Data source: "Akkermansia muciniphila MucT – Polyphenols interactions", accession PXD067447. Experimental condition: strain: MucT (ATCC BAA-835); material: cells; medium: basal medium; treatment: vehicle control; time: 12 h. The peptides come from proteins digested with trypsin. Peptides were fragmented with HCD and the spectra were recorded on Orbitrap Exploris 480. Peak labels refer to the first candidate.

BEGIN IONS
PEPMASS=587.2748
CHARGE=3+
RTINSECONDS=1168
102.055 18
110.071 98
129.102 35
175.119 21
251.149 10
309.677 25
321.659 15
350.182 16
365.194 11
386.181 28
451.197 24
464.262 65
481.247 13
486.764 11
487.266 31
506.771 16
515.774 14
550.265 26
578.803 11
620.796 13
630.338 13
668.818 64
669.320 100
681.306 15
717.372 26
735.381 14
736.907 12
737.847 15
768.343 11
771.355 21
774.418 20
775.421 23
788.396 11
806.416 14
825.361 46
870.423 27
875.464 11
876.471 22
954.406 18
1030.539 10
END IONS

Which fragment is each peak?
  102.055 imm. E
  110.071 imm. H
  129.102 y1-H2O
  251.149 b2
  365.194 b3
  451.197 y4
  464.262 b4
  550.265 y5
  630.338 b6-H2O
  681.306 y6
  717.372 b7-H2O
  735.381 b7
  768.343 y7
  806.416 b8
  825.361 y8
  954.406 y9

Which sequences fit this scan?
HINVPSSAEGSMVNCSK, 99%

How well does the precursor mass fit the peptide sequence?
The deviation from the calculated m/z of 587.2749 is -0.2 ppm.

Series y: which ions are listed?
y4, y5, y6, y7, y8 and y9.

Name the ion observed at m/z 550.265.
You are looking at y5 at m/z 550.265, which corresponds to the last 5 residues (VNCSK), charge 1+.

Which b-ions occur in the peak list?
b2, b3, b4, b7 and b8.